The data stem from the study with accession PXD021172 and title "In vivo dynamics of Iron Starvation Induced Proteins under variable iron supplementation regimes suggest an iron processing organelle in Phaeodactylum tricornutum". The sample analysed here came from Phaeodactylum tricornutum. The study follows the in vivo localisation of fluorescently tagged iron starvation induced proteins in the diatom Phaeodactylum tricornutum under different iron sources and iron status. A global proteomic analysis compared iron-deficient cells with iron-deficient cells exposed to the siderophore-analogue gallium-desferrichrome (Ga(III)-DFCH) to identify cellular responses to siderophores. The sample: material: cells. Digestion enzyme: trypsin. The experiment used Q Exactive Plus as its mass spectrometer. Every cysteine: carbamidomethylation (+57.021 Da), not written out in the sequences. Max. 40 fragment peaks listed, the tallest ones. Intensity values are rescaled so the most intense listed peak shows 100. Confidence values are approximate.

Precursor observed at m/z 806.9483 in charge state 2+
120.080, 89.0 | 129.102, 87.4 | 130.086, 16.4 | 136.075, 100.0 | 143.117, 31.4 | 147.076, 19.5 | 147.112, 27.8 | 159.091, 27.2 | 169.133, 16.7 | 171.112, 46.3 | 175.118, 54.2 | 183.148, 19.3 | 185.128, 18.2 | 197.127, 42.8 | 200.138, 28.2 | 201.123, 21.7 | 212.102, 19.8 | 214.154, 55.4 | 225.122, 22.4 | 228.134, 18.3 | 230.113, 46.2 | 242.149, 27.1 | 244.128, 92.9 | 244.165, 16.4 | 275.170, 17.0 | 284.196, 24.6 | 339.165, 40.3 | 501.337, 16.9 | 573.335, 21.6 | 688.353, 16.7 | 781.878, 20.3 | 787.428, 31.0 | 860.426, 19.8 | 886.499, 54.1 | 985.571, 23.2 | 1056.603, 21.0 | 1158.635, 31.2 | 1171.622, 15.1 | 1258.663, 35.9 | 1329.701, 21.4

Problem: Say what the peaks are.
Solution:
175.118 → y1
573.335 → y5
688.353 → y6
787.428 → y7
886.499 → y8
985.571 → y9
1056.603 → y10
1171.622 → y11
1258.663 → y12
1329.701 → y13
171.112 → b2
284.196 → b3
143.117 → a2

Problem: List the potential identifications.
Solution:
* VALASDAVVVDVIADR 99%